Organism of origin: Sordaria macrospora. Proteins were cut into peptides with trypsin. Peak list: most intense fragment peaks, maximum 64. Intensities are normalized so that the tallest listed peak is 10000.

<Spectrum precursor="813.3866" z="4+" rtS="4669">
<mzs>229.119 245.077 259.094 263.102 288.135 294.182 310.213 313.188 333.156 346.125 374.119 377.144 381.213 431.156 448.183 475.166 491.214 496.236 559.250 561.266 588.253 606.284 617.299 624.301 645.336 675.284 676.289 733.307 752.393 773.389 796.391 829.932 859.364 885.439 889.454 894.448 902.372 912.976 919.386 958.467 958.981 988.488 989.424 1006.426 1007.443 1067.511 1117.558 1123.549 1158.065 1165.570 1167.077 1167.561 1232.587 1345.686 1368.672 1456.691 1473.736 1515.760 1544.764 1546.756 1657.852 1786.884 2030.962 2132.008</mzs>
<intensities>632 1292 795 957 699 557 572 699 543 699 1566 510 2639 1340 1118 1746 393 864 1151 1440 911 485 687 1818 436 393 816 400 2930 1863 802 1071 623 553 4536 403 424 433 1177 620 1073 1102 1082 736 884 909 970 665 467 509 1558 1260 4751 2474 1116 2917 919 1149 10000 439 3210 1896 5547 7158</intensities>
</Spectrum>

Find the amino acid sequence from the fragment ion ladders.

With a charge of 4+, the precursor at m/z 813.3866 amounts to 3249.517 Da as a neutral molecule.

y series, C-terminal end first, starting from the mass of water plus a proton (19.018):
y2 294.182: +275.164 = perhaps F + K (order unknown)
y3 381.213: +87.031 = S
y4 496.236: +115.023 = a mass that would fit D
y5 624.301: +128.065 = Q
y6 752.393: +128.092 = K
y7 889.454: +137.061 = H
y9 1117.558: +228.104 = perhaps D + L/I, or E + V, or M + P, or N + N (order unknown)
y10 1232.587: +115.029 = D
y11 1345.686: +113.099 = L/I
y12 1473.736: +128.050 = Q
y13 1544.764: +71.028 = A
y14 1657.852: +113.088 = L/I
y15 1786.884: +129.032 = E
y17 2030.962: +244.078 = perhaps D + E, or M(+15.99) + P (order unknown)
y18 2132.008: +101.046 = T
What is left from the last y ion to MH+: 1118.52 = a stretch of undetermined residues

b ions, from the N-terminus, starting at a proton (1.007):
b(n) 333.156: +332.149 = a stretch of undetermined residues
b(n) 448.183: +115.027 = D
b(n) 561.266: +113.083 = L/I
b(n) 676.289: +115.023 = D
b(n) 733.307: +57.018 = G
b(n) 919.386: +186.079 = W
b(n) 1006.426: +87.040 = S

Joining the ladders at b 1006.426 and y 2132.008: 113.10 = L/I

Result: (332.149 Da)DLDGWSLT(244.078 Da)ELAQLD(228.104 Da)HKQ(115.023 Da)S(275.164 Da), incomplete where a mass is shown. I and L are not distinguished.

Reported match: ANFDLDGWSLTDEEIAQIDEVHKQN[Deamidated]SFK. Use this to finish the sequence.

The gap of 332.149 is ANF, calculated 332.148.
The gap of 244.078 is DE, calculated 244.070.
The gap of 228.104 is EV, calculated 228.111.
The gap of 115.023 is N[Deamidated], calculated 115.027.
The gap of 275.164 is FK, calculated 275.163.
The peptide's calculated mass is 3249.510 Da.

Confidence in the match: 0.98
Marked peaks:
229.119	int DL
245.077	int DE
259.094	int EE
263.102	int FD
294.182	y2
313.188	int IAQ
333.156	b3
346.125	int TDE
374.119	int DEE
377.144	int NFD
381.213	y3
431.156	b4-NH3
448.183	b4
475.166	int TDEE
491.214	int FDLD
496.236	y4
561.266	b5
606.284	y5-H2O
624.301	y5
676.289	b6
733.307	b7
752.393	y6
885.439	y15-NH3^2
889.454	y7
902.372	b8-NH3
919.386	b8
958.467	y16^2
1006.426	b9
1117.558	y9
1158.065	y20-NH3^2
1232.587	y10
1345.686	y11
1456.691	y12-NH3
1473.736	y12
1544.764	y13
1657.852	y14
1786.884	y15
2030.962	y17
2132.008	y18